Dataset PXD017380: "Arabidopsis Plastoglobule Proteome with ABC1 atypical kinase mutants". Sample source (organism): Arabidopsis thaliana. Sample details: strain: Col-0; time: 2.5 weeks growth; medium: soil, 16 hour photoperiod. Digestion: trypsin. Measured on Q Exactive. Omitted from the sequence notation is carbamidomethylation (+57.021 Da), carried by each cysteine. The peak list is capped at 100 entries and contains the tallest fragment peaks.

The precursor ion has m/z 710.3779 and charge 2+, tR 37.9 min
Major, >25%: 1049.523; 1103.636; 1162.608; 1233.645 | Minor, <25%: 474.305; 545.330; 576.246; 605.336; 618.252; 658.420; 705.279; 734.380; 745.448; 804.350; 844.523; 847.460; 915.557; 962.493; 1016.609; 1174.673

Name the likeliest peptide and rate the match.
SVALSDLEMEVVK - 99%

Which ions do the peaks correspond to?
605.336 y5, 734.380 y6, 847.460 y7, 962.493 y8, 1049.523 y9, 1162.608 y10, 1233.645 y11
Likely interfering peptide: SSAASTAVSIVDAIK/2 at m/z 710.39, with 545.330 y5, 658.420 y6, 745.448 y7, 844.523 y8, 915.557 y9, 1016.609 y10, 1103.636 y11, 1174.673 y12